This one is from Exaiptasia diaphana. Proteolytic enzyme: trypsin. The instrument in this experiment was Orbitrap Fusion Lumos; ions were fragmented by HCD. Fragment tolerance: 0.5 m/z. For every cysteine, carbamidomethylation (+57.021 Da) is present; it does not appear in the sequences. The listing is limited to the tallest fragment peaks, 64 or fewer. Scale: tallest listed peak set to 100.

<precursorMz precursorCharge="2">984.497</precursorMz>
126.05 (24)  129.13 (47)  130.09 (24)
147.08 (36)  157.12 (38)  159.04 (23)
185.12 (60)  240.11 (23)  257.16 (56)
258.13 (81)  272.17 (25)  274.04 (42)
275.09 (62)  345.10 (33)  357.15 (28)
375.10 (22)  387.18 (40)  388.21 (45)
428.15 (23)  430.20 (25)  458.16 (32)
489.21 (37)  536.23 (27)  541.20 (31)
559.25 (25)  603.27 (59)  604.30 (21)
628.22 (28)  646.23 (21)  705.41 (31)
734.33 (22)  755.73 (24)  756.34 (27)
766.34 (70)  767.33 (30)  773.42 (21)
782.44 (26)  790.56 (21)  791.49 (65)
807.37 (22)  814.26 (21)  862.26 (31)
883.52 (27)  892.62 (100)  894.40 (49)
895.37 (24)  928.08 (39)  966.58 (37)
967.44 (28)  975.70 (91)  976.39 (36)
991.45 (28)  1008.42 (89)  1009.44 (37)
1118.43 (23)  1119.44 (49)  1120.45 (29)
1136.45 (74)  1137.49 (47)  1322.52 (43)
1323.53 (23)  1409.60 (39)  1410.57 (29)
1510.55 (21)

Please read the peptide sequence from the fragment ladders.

With m/z 984.497 and charge 2+, the precursor has a neutral mass of 1966.979 Da.

The y series is read from the C-terminus and starts from water plus a proton (19.018):
y1 147.08: +128.06 = K/Q
y2 275.09: +128.01 = K/Q
y3 388.21: +113.12 = L/I
y4 489.21: +101.00 = T
y5 603.27: +114.06 = N
y6 766.34: +163.07 = Y
y7 894.40: +128.06 = K/Q
y8 1008.42: +114.02 = N
y9 1136.45: +128.03 = K/Q
y10 1322.52: +186.07 = W
y11 1409.60: +87.08 = S
y12 1510.55: +100.95 = T
The last y ion falls 457.44 short of MH+, which corresponds to a gap that this step does not resolve

b series, N-terminal end first, starting from the mass of a proton (1.007):
b2 185.12: +184.11 = a gap that could be A + L/I, or P + S
b3 272.17: +87.05 = S
b4 387.18: +115.01 = D
b5 458.16: +70.98 = A
b6 559.25: +101.09 = T
b7 646.23: +86.98 = S

These singly charged ions give only part of the sequence: <184.11>SDATSW(K/Q)N(K/Q)YNTL(K/Q)(K/Q). L = Leu or Ile.

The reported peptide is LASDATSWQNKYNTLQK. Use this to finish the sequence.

- LA: calculated 184.121, observed 184.11
Its calculated mass is 1966.975 Da, and the precursor gives 1966.979.

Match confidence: high, 99%
Explained peaks: 147.08 [y1+]; 275.09 [y2+]; 388.21 [y3+]; 489.21 [y4+]; 603.27 [y5+]; 766.34 [y6+]; 894.40 [y7+]; 1008.42 [y8+]; 1136.45 [y9+]; 1322.52 [y10+]; 1409.60 [y11+]; 705.41 [y11++]; 1510.55 [y12+]; 756.34 [y12++]; 791.49 [y13++]; 892.62 [y15++]; 928.08 [y16++]; 185.12 [b2+]; 272.17 [b3+]; 387.18 [b4+]; 458.16 [b5+]; 559.25 [b6+]; 646.23 [b7+]; 257.16 [y2-H2O+]; 991.45 [y8-NH3+]; 1118.43 [y9-H2O+]; 883.52 [y15-H2O++]; 541.20 [b6-H2O+]; 628.22 [b7-H2O+]; 814.26 [b8-H2O+]; 157.12 [a2+]; 430.20 [a5+]; 782.44 [y13-H2O++ or b14-NH3++]; 975.70 [precursor-H2O++]; 976.39 [precursor-NH3++]; 159.04 [W immonium]; 604.30 [y5+ isotope]; 767.33 [y6+ isotope]; 895.37 [y7+ isotope]; 1009.44 [y8+ isotope]; 1137.49 [y9+ isotope]; 1323.53 [y10+ isotope]; 1410.57 [y11+ isotope]